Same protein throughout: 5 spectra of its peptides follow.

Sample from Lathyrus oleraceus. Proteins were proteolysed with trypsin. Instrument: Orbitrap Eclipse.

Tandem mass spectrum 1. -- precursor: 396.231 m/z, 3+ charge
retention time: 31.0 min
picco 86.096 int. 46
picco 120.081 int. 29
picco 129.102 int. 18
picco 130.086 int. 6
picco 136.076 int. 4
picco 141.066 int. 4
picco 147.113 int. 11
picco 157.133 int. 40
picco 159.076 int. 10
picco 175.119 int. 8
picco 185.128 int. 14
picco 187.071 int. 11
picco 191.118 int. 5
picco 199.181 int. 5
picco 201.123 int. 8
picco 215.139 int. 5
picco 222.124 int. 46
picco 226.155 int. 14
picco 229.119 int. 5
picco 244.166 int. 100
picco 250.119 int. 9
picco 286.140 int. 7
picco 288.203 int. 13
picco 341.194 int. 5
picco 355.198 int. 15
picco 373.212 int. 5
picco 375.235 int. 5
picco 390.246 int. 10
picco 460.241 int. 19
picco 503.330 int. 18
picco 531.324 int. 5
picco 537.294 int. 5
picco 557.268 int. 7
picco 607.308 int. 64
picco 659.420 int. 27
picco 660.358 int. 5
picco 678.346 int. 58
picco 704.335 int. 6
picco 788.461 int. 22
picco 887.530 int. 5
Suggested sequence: IGEVEGVISRK (confident)
Ion assignments: imm. L/I 86.096 | y1-H2O 129.102 | y1-NH3 130.086 | y1 147.113 | GEV internal 286.140 | y3 390.246 | y4 503.330 | y6 659.420 | y7 788.461 | y8 887.530

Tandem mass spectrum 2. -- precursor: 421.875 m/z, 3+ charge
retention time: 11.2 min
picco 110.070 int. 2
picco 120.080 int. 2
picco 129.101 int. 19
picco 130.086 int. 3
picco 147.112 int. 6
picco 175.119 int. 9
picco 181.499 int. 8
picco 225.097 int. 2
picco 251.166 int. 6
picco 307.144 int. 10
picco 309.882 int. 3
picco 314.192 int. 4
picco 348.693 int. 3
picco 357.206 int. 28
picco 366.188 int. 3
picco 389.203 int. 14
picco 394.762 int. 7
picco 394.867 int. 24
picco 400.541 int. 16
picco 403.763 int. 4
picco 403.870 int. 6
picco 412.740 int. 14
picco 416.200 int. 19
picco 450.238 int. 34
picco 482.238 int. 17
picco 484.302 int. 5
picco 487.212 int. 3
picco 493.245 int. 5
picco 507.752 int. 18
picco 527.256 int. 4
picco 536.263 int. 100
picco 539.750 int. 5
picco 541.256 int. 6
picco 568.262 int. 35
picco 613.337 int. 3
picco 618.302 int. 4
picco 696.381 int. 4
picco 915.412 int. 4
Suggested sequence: KGDADM(+15.99)EAVRR (confident)
Ion assignments: y1 175.119 | y4^2 251.166 | y2-NH3 314.192 | y6-CH4SO^2 357.206 | y6^2 389.203 | parent-CH4SO^3 400.541 | parent-NH3^3 416.200 | y8-CH4SO^2 450.238 | y8^2 482.238 | y4-NH3 484.302 | b5 487.212 | y9-CH4SO^2 507.752 | y10-CH4SO^2 536.263 | y9^2 539.750 | y10^2 568.262 | y5-NH3 613.337

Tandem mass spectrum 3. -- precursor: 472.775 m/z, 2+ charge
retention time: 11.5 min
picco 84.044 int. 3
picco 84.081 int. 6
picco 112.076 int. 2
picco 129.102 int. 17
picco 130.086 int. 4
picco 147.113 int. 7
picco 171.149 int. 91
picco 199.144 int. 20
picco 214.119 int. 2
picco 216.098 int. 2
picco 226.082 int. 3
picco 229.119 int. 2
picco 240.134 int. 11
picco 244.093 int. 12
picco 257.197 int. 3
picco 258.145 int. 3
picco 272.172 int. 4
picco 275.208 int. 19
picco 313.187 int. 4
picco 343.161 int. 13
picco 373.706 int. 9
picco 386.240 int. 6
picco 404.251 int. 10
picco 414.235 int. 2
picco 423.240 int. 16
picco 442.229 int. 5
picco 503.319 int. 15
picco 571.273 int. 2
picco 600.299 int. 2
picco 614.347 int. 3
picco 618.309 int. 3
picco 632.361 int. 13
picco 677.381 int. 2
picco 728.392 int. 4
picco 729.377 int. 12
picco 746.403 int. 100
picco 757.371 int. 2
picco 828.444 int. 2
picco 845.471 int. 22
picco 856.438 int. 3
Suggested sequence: VVNEVEKK (confident)
Ion assignments: imm. E-H2O 84.044 | imm. K-NH3 84.081 | y1-H2O 129.102 | y1-NH3 130.086 | y1 147.113 | a2 171.149 | b2 199.144 | VN internal 214.119 | NE-CO internal 216.098 | NE-H2O internal 226.082 | EV internal 229.119 | EK-H2O internal 240.134 | NE internal 244.093 | y2-H2O 257.197 | EK internal 258.145 | y2 275.208 | b3 313.187 | VNE internal 343.161 | y6^2 373.706 | y3-H2O 386.240 | y3 404.251 | y7-H2O^2 414.235 | y7^2 423.240 | b4 442.229 | y4 503.319 | y5-H2O 614.347 | y5 632.361 | y6-H2O 728.392 | y6-NH3 729.377 | y6 746.403 | y7-NH3 828.444 | y7 845.471

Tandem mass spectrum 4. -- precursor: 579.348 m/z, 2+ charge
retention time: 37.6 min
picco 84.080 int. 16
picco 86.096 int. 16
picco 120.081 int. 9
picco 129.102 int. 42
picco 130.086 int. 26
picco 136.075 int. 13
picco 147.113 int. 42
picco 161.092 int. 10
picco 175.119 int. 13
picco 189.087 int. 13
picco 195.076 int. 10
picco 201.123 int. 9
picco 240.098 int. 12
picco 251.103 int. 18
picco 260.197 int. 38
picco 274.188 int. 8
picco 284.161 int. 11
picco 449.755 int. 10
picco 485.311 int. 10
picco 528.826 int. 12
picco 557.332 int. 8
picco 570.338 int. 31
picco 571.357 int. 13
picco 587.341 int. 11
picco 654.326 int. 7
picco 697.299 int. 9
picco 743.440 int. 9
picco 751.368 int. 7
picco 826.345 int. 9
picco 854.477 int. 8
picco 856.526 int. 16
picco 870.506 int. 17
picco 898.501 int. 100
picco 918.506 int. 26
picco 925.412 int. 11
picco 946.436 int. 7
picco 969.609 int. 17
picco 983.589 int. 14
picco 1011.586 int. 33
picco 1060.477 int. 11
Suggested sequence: TSLLRPTELK (confident)
Ion assignments: imm. K-NH3 84.080 | imm. L/I 86.096 | y1-H2O 129.102 | y1-NH3 130.086 | y1 147.113 | a2 161.092 | b2 189.087 | SL internal 201.123 | y2 260.197 | b3-H2O 284.161 | b8^2 449.755 | y8^2 485.311 | y9^2 528.826 | parent-H2O^2 570.338 | b5 571.357 | y5 587.341 | y6 743.440 | y7 856.526 | a8 870.506 | b8 898.501 | y8 969.609 | a9 983.589 | b9 1011.586

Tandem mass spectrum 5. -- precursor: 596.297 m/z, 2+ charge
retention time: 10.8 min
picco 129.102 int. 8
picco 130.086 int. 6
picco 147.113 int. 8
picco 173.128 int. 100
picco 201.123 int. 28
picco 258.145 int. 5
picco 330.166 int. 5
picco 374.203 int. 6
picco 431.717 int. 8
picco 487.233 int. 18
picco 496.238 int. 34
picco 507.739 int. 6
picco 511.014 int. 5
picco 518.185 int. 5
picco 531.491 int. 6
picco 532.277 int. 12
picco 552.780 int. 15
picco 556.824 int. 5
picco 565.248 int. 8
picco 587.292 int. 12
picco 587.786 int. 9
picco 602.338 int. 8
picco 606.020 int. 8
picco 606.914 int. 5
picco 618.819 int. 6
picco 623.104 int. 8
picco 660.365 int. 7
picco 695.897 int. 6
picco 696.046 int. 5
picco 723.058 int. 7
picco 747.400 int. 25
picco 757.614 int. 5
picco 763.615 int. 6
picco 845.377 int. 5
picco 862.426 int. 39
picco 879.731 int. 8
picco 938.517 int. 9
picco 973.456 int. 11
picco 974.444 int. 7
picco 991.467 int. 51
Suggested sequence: SLEDSKEQQK (confident)
Ion assignments: y1-H2O 129.102 | y1-NH3 130.086 | y1 147.113 | a2 173.128 | b2 201.123 | y2-NH3 258.145 | b3 330.166 | y6^2 374.203 | y7^2 431.717 | y8-H2O^2 487.233 | y8^2 496.238 | y4 532.277 | y9^2 552.780 | parent-H2O^2 587.292 | parent-NH3^2 587.786 | y5 660.365 | y6 747.400 | y7 862.426 | y8-H2O 973.456 | y8-NH3 974.444 | y8 991.467

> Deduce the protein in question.
Inactive ATP-dependent zinc metalloprotease FTSHI 5 (KIW84_063900, A0A9D4WB26, Pisum sativum).

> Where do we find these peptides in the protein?
KGDADMEAVRR (148-158), VVNEVEKK (223-230), IGEVEGVISRK (250-260), SLEDSKEQQK (355-364), TSLLRPTELK (893-902).

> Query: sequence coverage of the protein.
The peptides include 50 of the 1222 residues of the protein (4%).